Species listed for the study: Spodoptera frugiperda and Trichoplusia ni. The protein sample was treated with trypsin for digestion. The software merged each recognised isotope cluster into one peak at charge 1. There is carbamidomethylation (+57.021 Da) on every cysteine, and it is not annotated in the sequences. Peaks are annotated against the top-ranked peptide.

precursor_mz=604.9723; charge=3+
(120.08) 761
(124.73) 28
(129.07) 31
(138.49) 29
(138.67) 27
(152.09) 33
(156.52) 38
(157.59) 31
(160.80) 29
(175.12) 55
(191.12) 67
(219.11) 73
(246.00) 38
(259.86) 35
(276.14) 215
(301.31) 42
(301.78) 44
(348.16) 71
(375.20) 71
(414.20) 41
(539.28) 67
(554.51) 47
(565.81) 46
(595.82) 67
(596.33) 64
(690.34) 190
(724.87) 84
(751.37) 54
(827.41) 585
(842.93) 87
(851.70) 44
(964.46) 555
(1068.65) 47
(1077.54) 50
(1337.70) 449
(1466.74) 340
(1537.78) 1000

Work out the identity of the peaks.
175.12 = y1, 375.20 = y3, 690.34 = y6, 827.41 = y7, 414.20 = y7 2+, 964.46 = y8, 1077.54 = y9, 539.28 = y9 2+, 595.82 = y10 2+, 1337.70 = y11, 1466.74 = y12, 1537.78 = y13, 842.93 = y14 2+, 129.07 = b2, 276.14 = b3, 724.87 = y12-H2O 2+, 191.12 = int AF-CO, 219.11 = int AF, 348.16 = int FAE, 120.08 = imm(F)

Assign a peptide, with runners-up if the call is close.
GAFAEFLLHHLSDAER (confidence 99%)

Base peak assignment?
Identity of m/z 1537.78: y13 - the last 13 residues (AEFLLHHLSDAER), charge 1+.

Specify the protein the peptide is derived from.
ABC-type glutathione-S-conjugate transporter (LOC118265427, A0A9R0CYZ4, Spodoptera frugiperda), residues 844 to 859; it is shared, with other genes numbering 3.